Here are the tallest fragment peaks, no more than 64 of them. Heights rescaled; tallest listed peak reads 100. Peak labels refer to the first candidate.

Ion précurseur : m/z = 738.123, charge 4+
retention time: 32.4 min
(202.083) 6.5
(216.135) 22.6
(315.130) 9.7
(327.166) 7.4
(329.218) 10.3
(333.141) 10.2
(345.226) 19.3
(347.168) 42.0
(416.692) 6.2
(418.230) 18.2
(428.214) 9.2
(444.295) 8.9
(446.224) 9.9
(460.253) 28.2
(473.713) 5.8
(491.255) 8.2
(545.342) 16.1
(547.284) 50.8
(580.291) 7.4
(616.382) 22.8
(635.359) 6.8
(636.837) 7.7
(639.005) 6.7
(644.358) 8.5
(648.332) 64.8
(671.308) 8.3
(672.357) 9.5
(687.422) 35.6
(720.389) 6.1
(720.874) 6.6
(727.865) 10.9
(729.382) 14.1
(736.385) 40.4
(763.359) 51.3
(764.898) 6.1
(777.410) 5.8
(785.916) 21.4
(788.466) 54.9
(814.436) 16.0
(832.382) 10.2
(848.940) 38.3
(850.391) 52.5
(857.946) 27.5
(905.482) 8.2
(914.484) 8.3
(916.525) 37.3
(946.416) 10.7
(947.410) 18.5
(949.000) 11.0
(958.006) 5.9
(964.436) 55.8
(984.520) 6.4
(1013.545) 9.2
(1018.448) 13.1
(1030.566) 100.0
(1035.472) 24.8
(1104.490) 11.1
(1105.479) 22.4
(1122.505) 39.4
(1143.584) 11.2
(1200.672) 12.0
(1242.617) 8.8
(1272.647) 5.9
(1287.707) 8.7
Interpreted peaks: y(6) 648.332; y(9) 964.436; y(8) 850.391; y(7) 763.359; y(5) 547.284; y(3) 347.168; b(13) 2+ 736.385; y(11) 1122.505; b(16)-H2O 2+ 848.940; y(4) 460.253; b(16) 2+ 857.946; y(10) 1035.472; int SK 216.135; y(11)-NH3 1105.479; b(14) 2+ 785.916; y(9)-NH3 947.410; b(15) 2+ 814.436; y(10)-NH3 1018.448; y(11)-H2O 1104.490; b(18)-H2O 2+ 949.000; b(13)-NH3 2+ 727.865; y(9)-H2O 946.416; b(3) 329.218; y(8)-H2O 832.382; b(12) 2+ 672.357; b(17) 2+ 914.484; b(17)-H2O 2+ 905.482; b(13) 3+ 491.255; b(11) 2+ 636.837; b(10) 2+ 580.291; b(18) 3+ 639.005; int NS 202.083; b(19)-H2O 2+ 984.520; y(8)-H2O 2+ 416.692; b(18) 2+ 958.006; y(9)-H2O 2+ 473.713; b(14)-NH3 2+ 777.410
Possible peptides:
- ISKPC(+57.02)TTNKEIAQVGSISANSDTSIGDR (prob. 99%)
PTMs: carbamidomethylation on C5
Calculated mass: 2948.4509 Da
Backbone bonds with an ion: 17 of 27
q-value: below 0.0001
Source protein: Chaperonin GroEL (groEL, A0A081VBU0)
Residues: 134-161
Apparently also in the isolation window: TSSGINQTAATVGLR, 2+, precursor 738.39. Ions: b(4) 333.141; y(3) 345.226; y(4) 444.295; b(5) 446.224; y(5) 545.342; y(6) 616.382; y(8) 788.466; y(9) 916.525; y(10) 1030.566; y(12) 1200.672; y(13) 1287.707

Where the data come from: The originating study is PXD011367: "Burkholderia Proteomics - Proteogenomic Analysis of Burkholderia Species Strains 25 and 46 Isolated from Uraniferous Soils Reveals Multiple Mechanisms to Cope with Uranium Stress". Organism: Burkholderia sp. H5.7(2011). Sample conditions: strain: SRS-46; genome: SAMN08567954; material: cells; treatment: untreated (no uranium); dose: 0 µM uranium; time: 1 day; medium: 4 M medium with 0.04% yeast extract. The protein sample was treated with trypsin for digestion. Measured on Q Exactive.